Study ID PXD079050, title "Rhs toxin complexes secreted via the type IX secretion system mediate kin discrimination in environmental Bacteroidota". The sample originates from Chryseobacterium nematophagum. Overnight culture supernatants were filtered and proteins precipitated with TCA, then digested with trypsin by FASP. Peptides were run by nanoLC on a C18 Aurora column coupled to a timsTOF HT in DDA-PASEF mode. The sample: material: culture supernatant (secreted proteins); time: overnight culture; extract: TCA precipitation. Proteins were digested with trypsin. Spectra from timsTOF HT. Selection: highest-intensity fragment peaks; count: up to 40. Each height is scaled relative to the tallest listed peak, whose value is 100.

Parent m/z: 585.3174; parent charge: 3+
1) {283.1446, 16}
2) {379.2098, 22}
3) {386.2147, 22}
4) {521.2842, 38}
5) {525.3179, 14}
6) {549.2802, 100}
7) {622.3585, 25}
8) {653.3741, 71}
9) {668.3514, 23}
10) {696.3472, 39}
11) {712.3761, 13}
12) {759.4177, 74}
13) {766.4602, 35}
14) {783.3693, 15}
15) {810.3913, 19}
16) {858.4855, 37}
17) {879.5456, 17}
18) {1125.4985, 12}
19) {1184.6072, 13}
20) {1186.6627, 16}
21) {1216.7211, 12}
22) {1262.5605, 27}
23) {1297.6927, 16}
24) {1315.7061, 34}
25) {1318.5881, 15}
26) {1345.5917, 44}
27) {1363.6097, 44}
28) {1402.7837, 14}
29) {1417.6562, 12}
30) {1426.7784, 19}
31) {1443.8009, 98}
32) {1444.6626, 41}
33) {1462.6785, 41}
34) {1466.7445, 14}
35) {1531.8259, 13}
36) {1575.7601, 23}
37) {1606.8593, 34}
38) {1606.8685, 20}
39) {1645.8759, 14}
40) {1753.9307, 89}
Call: FYKENTLVHQSFIK
Reliability: 99%
Modified residues: none | Molecular formula: C83H124N20O22 | Backbone bonds with an ion: 8 of 13 | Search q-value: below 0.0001 | Source protein: Elongation factor Ts (tsf, A0A3M7L7Q4) | Protein's organism: Chryseobacterium nematophagum | Neutral mass: 1752.930 Da | Order taken from the database: N5-T6, Q10-K14
Fragment assignments: [(283.14, "a2"), (622.36, "y5"), (759.42, "y6"), (783.37, "b6"), (858.49, "y7"), (1186.66, "y10"), (1297.69, "y11-H2O"), (1315.71, "y11"), (1426.78, "y12-NH3"), (1443.80, "y12"), (1606.86, "y13"), (1753.93, "precursor")]